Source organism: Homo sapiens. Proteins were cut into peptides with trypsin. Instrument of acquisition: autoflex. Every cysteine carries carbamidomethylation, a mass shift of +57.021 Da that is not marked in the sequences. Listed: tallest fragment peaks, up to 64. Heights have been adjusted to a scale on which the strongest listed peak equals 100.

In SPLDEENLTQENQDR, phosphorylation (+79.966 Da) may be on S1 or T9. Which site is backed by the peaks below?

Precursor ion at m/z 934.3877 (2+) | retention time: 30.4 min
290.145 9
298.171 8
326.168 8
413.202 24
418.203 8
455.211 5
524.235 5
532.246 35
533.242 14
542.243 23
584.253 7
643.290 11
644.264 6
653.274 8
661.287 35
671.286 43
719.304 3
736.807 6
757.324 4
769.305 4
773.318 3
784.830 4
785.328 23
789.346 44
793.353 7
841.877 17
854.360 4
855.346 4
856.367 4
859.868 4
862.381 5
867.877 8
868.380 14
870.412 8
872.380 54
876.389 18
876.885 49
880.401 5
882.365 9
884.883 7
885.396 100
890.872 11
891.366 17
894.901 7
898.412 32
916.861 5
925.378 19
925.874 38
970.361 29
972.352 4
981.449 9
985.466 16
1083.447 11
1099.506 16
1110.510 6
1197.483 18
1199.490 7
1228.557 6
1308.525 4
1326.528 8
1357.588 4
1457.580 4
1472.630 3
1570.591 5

The residue carrying it is T9: SPLDEENLT(ph)QENQDR. The ion evidence from b6 at 671.286, b8 at 898.412 and y7 at 970.361 matches a modified T9 and not a modification on S1.

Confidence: 0.99
Interpreted peaks:
y2	290.145
int(PLD)	326.168
b4	413.202
y3	418.203
int(PLDE)	455.211
b5-H2O	524.235
y4	532.246
b5	542.243
int(PLDEE)	584.253
a6	643.290
y5-NH3	644.264
b6-H2O	653.274
y5	661.287
b6	671.286
y12-H3PO4^2	736.807
b7	785.328
y6	789.346
y13-H3PO4^2	793.353
y14-H3PO4^2	841.877
a8	870.412
y7-H3PO4	872.380
b8-H2O	880.401
y14-NH3^2	882.365
precursor-H3PO4^2	885.396
y14^2	890.872
y14^2 isotope	891.366
b8	898.412
precursor-H2O^2	925.378
precursor-NH3^2	925.874
y7	970.361
b9-H3PO4	981.449
y8-H3PO4	985.466
y8	1083.447
y9-H3PO4	1099.506
y9	1197.483
y10-H3PO4	1228.557
y10-H2O	1308.525
y10	1326.528
y11-H3PO4	1357.588
y12-H3PO4	1472.630
y12	1570.591